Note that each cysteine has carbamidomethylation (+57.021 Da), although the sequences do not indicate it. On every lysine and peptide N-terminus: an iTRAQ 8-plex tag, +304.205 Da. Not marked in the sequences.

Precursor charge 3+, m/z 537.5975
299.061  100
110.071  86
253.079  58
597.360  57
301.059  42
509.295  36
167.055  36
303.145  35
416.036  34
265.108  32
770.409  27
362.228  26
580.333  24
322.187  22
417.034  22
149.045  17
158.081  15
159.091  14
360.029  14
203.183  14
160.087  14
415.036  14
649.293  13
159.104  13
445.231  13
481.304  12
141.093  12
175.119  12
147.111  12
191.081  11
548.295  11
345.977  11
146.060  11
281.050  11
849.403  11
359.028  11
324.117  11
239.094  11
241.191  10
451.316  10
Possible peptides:
* DGAWDLPDDFR, fairly confident
Monoisotopic mass: 1609.7679 Da | Matched intensity: 9% | Bond coverage: 5 of 10 | From protein: Putative fibrillin-1 (C7M84_010259, A0A423T4J2) | Taxon: Penaeus vannamei | Neutral mass: 1609.771 Da
Identified fragments:
* 159.09 = W immonium
* 175.12 = y(1)
* 322.19 = y(2)
* 548.30 = b(3)
* 649.29 = y(5)
* 849.40 = b(5)

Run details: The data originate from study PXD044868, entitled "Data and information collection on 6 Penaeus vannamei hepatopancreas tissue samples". Sample: Penaeus vannamei. Conditions of this sample: material: hepatopancreas; treatment: white spot syndrome virus infection; time: 12 h post infection. Protein cleavage by trypsin. Instrument | Q Exactive HF.